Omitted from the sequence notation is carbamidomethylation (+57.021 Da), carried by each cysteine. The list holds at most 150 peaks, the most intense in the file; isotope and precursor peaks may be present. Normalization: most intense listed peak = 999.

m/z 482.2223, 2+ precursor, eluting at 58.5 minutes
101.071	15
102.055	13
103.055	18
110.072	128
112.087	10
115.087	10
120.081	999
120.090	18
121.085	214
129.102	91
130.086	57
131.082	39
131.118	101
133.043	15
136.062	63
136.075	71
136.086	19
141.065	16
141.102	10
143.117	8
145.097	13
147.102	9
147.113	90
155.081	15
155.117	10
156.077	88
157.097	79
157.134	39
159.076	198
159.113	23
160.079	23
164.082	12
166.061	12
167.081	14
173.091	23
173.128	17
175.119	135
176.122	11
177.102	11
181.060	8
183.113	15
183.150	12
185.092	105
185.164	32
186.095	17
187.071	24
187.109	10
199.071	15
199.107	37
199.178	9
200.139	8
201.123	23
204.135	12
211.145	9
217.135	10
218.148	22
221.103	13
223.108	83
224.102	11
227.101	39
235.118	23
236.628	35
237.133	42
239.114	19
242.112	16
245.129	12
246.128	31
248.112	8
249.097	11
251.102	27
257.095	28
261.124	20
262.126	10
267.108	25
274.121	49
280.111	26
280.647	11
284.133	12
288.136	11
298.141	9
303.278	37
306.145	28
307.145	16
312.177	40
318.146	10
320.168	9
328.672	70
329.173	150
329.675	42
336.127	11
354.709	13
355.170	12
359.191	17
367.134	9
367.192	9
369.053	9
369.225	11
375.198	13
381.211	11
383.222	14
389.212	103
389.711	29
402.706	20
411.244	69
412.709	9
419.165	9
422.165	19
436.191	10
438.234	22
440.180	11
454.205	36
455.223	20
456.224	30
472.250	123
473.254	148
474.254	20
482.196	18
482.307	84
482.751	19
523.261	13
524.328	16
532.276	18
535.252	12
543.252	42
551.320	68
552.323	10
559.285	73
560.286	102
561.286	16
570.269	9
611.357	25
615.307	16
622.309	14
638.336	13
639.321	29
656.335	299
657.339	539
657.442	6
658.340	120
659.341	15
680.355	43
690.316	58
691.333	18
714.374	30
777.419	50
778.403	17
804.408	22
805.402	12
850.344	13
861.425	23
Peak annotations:
ion	m/z
imm. Q	101.071
imm. H	110.072
imm. F	120.081
imm. F isotope	121.085
imm. C(cam)	133.043
y(1)	156.077
a(2)	246.128
y(2)-NH3	267.108
b(2)	274.121
y(2)	284.133
y(3)	355.170
y(4)	456.224
y(5)	543.252
y(6)	690.316
y(7)	850.344
ID: LCFSTAQH
Assignment confidence: fairly confident
Mods: only the fixed ones
Precursor error: +2.1 ppm
Share of listed intensity explained: 26%
Cleavages seen: 7 of 7
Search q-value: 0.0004
Protein: Heterogeneous nuclear ribonucleoprotein L (HNRNPL, P14866)

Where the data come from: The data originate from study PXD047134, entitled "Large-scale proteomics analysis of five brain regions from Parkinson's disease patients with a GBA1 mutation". The material is from Homo sapiens. Protease for the digest: trypsin. MS/MS on Q Exactive HF, fragmentation by HCD.